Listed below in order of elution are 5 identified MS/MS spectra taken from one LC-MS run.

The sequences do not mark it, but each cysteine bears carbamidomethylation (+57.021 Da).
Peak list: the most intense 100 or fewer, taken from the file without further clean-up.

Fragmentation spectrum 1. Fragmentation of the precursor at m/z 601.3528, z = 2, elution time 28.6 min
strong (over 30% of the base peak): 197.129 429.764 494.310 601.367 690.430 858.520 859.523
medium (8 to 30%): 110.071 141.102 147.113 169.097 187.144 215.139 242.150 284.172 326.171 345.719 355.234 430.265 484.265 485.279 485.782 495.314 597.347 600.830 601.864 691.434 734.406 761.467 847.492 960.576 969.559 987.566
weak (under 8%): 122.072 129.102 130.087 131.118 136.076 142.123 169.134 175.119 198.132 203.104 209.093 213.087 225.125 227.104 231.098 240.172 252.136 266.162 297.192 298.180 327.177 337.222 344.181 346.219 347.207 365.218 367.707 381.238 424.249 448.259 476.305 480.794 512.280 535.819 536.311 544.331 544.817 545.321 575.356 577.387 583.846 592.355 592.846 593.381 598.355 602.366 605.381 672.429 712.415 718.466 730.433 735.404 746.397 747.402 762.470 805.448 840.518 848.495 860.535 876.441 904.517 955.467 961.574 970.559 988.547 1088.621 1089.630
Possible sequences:
#1 LTEPAPVPIHK 99%
PTMs: none; Formula: C56H92N14O15; Monoisotopic mass: 1200.6867 Da; Intensity explained: 66%; Bonds covered: 10 of 10
Peak labels: 110.07 is imm(H); 129.10 is y1-H2O; 130.09 is y1-NH3; 141.10 is internal PA-CO; 147.11 is y1; 169.10 is internal PA; 187.14 is a2; 197.13 is b2-H2O; 198.13 is b2-H2O 13C; 203.10 is internal TE-CO; 209.09 is internal EP-H2O; 213.09 is internal TE-H2O; 215.14 is b2; 227.10 is internal EP; 231.10 is internal TE; 266.16 is y2-H2O; 284.17 is y2; 297.19 is y5^2; 326.17 is b3-H2O; 327.18 is b3-H2O 13C; 344.18 is b3; 345.72 is y6^2; 346.22 is y6^2 13C; 365.22 is internal PAPV; 381.24 is y7^2; 429.76 is y8^2; 430.27 is y8^2 13C; 485.28 is y9-H2O^2; 485.78 is y9-H2O^2 13C; 494.31 is y4; 495.31 is y4 13C; 575.36 is internal PAPVPI; 593.38 is y5; 690.43 is y6; 691.43 is y6 13C; 761.47 is y7; 762.47 is y7 13C; 805.45 is b8; 858.52 is y8; 859.52 is y8 13C; 969.56 is y9-H2O; 970.56 is y9-H2O 13C; 987.57 is y9; 1088.62 is y10; 1089.63 is y10 13C

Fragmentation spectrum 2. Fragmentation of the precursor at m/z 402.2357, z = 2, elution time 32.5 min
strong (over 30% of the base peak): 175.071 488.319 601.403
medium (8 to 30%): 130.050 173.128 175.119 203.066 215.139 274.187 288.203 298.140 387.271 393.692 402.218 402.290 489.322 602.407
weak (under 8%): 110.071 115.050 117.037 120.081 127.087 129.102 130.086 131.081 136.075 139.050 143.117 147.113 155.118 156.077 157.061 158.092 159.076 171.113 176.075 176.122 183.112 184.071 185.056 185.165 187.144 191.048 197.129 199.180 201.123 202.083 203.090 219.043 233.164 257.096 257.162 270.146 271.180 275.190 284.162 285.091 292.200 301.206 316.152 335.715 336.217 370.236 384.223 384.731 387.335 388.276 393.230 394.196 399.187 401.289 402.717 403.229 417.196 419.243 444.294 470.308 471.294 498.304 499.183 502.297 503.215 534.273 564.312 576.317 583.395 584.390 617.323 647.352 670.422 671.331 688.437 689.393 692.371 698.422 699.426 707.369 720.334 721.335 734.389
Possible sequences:
#1 DSLTLVR 99%
PTMs: none; Formula: C34H62N10O12; Monoisotopic mass: 802.4549 Da; Intensity explained: 64%; Bonds covered: 6 of 6
Peak labels: 158.09 is y1-NH3; 173.13 is internal SL-CO; 175.07 is a2; 175.12 is y1; 176.08 is a2 13C; 176.12 is y1 13C; 183.11 is internal SL-H2O; 185.06 is b2-H2O; 187.14 is internal LT-CO; 197.13 is internal LT-H2O; 201.12 is internal SL; 203.07 is b2; 215.14 is internal LT; 257.16 is y2-NH3; 274.19 is y2; 275.19 is y2 13C; 292.20 is y5-H2O^2; 298.14 is b3-H2O; 301.21 is y5^2; 316.15 is b3; 335.72 is y6-H2O^2; 336.22 is y6-H2O^2 13C; 387.27 is y3; 388.28 is y3 13C; 393.23 is prec-H2O^2; 399.19 is b4-H2O; 417.20 is b4; 470.31 is y4-H2O; 471.29 is y4-NH3; 488.32 is y4; 489.32 is y4 13C; 583.40 is y5-H2O; 601.40 is y5; 602.41 is y5 13C; 670.42 is y6-H2O; 688.44 is y6

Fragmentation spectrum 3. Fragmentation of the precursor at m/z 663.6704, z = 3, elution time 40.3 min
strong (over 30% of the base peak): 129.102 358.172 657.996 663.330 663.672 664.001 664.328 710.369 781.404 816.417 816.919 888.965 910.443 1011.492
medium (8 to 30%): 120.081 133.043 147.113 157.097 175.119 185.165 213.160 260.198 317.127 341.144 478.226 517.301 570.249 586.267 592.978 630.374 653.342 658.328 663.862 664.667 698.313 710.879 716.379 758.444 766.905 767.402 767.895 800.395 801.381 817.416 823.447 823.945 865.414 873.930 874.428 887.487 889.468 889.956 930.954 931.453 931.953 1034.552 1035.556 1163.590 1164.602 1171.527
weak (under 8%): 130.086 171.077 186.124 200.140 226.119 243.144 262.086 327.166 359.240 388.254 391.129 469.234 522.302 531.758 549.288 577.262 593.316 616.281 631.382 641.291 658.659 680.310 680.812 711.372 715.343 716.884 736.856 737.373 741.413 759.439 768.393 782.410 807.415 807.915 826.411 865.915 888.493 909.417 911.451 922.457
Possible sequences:
#1 KNDPDAGKEFEQIEQLK 99%
PTMs: none; Formula: C86H137N23O31; Monoisotopic mass: 1987.9851 Da; Intensity explained: 57%; Bonds covered: 16 of 16
Peak labels: 120.08 is imm(F); 129.10 is y1-H2O; 130.09 is y1-NH3; 147.11 is y1; 171.08 is b3-NH3^2; 186.12 is internal GK; 226.12 is b2-NH3; 243.14 is b2; 260.20 is y2; 341.14 is b3-NH3; 358.17 is b3; 388.25 is y3; 478.23 is b9^2; 517.30 is y4; 570.25 is b5; 616.28 is b11^2; 630.37 is y5; 631.38 is y5 13C; 641.29 is b6; 658.00 is prec-NH3^3; 658.33 is prec-NH3^3 13C; 658.66 is prec-NH3^3 13C2; 663.67 is prec^3; 664.00 is prec^3 13C; 680.31 is b12^2; 680.81 is b12^2 13C; 698.31 is b7; 710.37 is y12^2; 736.86 is b13^2; 741.41 is y6-NH3; 758.44 is y6; 767.90 is y13^2; 768.39 is y13^2 13C; 801.38 is b14^2; 807.42 is y14-H2O^2; 807.92 is y14-NH3^2; 816.42 is y14^2; 816.92 is y14^2 13C; 817.42 is y14^2 13C2; 826.41 is b8; 865.41 is b15^2; 865.92 is b15^2 13C; 873.93 is y15^2; 874.43 is y15^2 13C; 887.49 is y7; 888.49 is y7 13C; 922.46 is y16-NH3^2; 930.95 is y16^2; 931.45 is y16^2 13C; 931.95 is y16^2 13C2; 1034.55 is y8; 1035.56 is y8 13C; 1163.59 is y9; 1164.60 is y9 13C

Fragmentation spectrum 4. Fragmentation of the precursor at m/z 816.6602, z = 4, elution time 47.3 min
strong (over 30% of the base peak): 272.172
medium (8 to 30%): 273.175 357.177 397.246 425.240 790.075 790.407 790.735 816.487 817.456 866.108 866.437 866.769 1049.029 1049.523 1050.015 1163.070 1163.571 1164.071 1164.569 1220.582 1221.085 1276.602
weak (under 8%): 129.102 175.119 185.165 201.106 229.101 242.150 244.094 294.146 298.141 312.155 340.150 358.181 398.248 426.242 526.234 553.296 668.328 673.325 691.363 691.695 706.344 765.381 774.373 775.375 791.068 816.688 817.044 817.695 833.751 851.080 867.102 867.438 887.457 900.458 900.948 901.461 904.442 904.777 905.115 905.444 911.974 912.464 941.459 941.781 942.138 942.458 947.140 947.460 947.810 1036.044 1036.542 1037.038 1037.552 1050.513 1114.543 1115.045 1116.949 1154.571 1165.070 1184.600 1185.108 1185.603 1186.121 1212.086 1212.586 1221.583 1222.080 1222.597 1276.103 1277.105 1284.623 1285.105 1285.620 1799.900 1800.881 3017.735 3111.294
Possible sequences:
#1 [Gln->pyro-Glu]-QTVIQDPMPAEPHSQKPLASTHLTSAAGDPR 99%
PTMs: cyclisation to pyroglutamate on the N-terminus; Formula: C140H223N41O47S; Monoisotopic mass: 3262.6041 Da; Intensity explained: 53%; Bonds covered: 13 of 30
Peak labels: 175.12 is y1; 201.11 is internal PM-CO; 229.10 is internal PM; 242.15 is internal IQ; 244.09 is internal QD; 272.17 is y2; 273.18 is y2 13C; 294.15 is b3-H2O; 298.14 is internal PAE; 312.16 is b3; 357.18 is internal IQD; 358.18 is internal IQD 13C; 397.25 is a4; 398.25 is a4 13C; 425.24 is b4; 426.24 is b4 13C; 526.23 is internal PMPAE; 553.30 is b5; 668.33 is b6; 673.33 is y7; 765.38 is b7; 774.37 is y8; 775.38 is y8 13C; 790.08 is y23^3; 790.41 is y23^3 13C; 790.74 is y23^3 13C2; 791.07 is y23^3 13C3; 833.75 is y24^3; 866.11 is y25^3; 866.44 is y25^3 13C; 866.77 is y25^3 13C2; 867.10 is y25^3 13C3; 887.46 is y9; 904.44 is y26^3; 904.78 is y26^3 13C; 905.12 is y26^3 13C2; 905.44 is y26^3 13C3; 947.14 is y27^3; 1036.04 is y20^2; 1036.54 is y20^2 13C; 1037.04 is y20^2 13C2; 1184.60 is y23^2; 1185.11 is y23^2 13C; 1185.60 is y23^2 13C2; 1212.59 is y12

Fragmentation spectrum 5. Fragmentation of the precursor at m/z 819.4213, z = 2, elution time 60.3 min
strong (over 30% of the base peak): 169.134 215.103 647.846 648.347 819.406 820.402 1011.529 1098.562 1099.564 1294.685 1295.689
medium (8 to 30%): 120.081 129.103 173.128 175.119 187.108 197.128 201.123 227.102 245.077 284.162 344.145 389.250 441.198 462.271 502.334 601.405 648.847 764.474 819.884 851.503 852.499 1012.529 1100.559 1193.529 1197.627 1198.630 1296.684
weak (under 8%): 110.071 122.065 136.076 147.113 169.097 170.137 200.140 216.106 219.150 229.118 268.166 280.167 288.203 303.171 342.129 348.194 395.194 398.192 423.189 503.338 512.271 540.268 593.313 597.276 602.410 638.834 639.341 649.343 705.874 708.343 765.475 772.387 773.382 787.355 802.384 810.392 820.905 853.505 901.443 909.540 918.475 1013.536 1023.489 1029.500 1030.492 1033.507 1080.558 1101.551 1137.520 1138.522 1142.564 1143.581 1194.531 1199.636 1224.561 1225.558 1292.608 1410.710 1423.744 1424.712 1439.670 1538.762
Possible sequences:
#1 VDEPVSCSYVLTIR 90%
PTMs: only the fixed ones; Formula: C71H116N18O24S; Monoisotopic mass: 1636.8131 Da; Intensity explained: 70%; Bonds covered: 13 of 13
Peak labels: 136.08 is imm(Y); 169.13 is internal PV-CO; 170.14 is internal PV-CO 13C; 175.12 is y1; 187.11 is a2; 197.13 is internal PV; 215.10 is b2; 216.11 is b2 13C; 227.10 is internal EP; 245.08 is internal DE; 284.16 is internal PVS; 288.20 is y2; 342.13 is internal DEP; 344.15 is b3; 389.25 is y3; 423.19 is b4-H2O; 441.20 is b4; 502.33 is y4; 503.34 is y4 13C; 512.27 is a5; 540.27 is b5; 601.41 is y5; 602.41 is y5 13C; 638.83 is y11-H2O^2; 639.34 is y11-H2O^2 13C; 647.85 is y11^2; 648.35 is y11^2 13C; 648.85 is y11^2 13C2; 649.34 is y11^2 13C3; 764.47 is y6; 765.48 is y6 13C; 851.50 is y7; 852.50 is y7 13C; 853.51 is y7 13C2; 1011.53 is y8; 1012.53 is y8 13C; 1013.54 is y8 13C2; 1080.56 is y9-H2O; 1098.56 is y9; 1099.56 is y9 13C; 1100.56 is y9 13C2; 1197.63 is y10; 1198.63 is y10 13C; 1199.64 is y10 13C2; 1294.69 is y11; 1295.69 is y11 13C; 1296.68 is y11 13C2; 1538.76 is y13
Looks chimeric with: TVFVCDEDATLELK/2 at m/z 820.40, with 147.11 is y1; 201.12 is b2; 348.19 is b3; 918.48 is y8; 1033.51 is y9; 1193.53 is y10; 1292.61 is y11; 1439.67 is y12

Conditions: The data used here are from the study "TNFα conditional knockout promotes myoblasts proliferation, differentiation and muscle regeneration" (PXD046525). The specimen is from Mus musculus. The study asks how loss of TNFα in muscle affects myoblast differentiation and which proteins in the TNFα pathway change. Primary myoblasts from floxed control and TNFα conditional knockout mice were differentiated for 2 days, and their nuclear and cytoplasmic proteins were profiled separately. Conditions of this sample: material: primary myoblasts; genotype: floxed control (Tnf flox); time: 2 days differentiation; extract: cytoplasmic protein fraction. Peptides were generated by digestion with trypsin. The fragmentation method was HCD, and the measurements were made on Orbitrap Exploris 480.